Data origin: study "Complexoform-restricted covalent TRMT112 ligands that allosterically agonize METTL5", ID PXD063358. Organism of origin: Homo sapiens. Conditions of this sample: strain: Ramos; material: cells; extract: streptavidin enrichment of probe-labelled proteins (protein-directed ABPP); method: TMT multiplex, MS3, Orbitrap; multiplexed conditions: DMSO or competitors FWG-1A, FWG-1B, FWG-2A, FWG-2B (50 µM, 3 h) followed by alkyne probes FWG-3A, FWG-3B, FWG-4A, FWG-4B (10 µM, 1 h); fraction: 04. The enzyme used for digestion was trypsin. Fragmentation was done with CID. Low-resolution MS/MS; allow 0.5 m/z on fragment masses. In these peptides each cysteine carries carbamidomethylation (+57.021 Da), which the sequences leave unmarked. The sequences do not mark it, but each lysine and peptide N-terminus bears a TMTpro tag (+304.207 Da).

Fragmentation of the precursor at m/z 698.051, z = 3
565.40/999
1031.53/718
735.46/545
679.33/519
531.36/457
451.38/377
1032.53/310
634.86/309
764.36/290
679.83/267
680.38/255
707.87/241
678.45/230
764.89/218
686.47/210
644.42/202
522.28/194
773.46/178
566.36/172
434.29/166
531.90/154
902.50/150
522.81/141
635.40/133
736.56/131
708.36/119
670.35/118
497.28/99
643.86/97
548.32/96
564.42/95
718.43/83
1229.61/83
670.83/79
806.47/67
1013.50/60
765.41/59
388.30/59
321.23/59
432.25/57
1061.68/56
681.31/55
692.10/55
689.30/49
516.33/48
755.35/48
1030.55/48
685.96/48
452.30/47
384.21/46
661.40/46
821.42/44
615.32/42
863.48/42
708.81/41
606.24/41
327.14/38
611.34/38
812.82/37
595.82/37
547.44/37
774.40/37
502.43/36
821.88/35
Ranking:
#1 EPIEEEPTGAGLNK (confidence 0.99)
Mods: only the fixed ones
Theoretical neutral mass: 2091.1345 Da
Protein match: Splicing regulator SDE2 (SDE2, Q6IQ49)
Protein positions: 328-341
Organism: Homo sapiens
Residues the ladder does not order: P2-I3, P7-T8
Identified fragments:
m/z 432.25: y6(2+)
m/z 434.29: b1
m/z 451.38: y1
m/z 452.30: y1 13C
m/z 522.81: y8-17(2+) or y8-18(2+)
m/z 531.36: b2 or y8(2+)
m/z 547.44: y2-18
m/z 548.32: y2-17
m/z 565.40: y2
m/z 566.36: y2 13C
m/z 595.82: y9(2+)
m/z 615.32: b8(2+)
m/z 634.86: b9-18(2+)
m/z 643.86: b9(2+)
m/z 644.42: b3
m/z 661.40: y3-17
m/z 670.35: b10-18(2+)
m/z 678.45: y3
m/z 679.33: b10(2+)
m/z 707.87: b11(2+)
m/z 718.43: y4-17
m/z 735.46: y4
m/z 736.56: y4 13C
m/z 764.36: b12(2+)
m/z 773.46: b4
m/z 774.40: b4 13C
m/z 806.47: y5
m/z 863.48: y6
m/z 902.50: b5
m/z 1013.50: b6-18
m/z 1031.53: b6
m/z 1032.53: b6 13C
m/z 1061.68: y8
m/z 1229.61: b8